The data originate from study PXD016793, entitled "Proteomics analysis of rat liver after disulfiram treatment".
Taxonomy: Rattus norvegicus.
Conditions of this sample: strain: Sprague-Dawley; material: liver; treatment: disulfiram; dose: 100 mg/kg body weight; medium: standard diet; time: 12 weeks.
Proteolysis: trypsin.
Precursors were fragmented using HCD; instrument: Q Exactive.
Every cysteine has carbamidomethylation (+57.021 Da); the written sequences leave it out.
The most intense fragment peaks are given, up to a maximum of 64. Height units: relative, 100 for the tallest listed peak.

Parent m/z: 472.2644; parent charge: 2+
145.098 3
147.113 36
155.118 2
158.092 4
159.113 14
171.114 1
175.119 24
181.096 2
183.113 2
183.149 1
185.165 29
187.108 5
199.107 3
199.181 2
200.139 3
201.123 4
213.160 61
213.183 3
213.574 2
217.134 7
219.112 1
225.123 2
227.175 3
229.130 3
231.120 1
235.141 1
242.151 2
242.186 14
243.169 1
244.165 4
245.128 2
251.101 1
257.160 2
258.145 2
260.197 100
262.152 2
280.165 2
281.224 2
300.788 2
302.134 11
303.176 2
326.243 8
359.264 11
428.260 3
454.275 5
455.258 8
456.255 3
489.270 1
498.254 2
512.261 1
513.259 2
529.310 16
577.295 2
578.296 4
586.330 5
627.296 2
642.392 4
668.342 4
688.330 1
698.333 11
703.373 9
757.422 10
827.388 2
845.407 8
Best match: SVDIPKER
Estimated probability: 0.90
Molecular formula: C40H70N12O14 | Calculated mass: 942.5134 Da | Mass error: +0.8 ppm | Intensity explained: 18% | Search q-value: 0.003 | From protein: Isoamyl acetate-hydrolyzing esterase 1 homolog (Iah1, Q711G3) | Location: 120-127 | Protein's organism: Rattus norvegicus | Precursor neutral mass: 942.514 Da
Ions assigned: 175.119 is y1, 529.310 is y4, 159.113 is a2, 302.134 is b3, 757.422 is y6, 187.108 is b2, 158.092 is y1-NH3, 642.392 is y5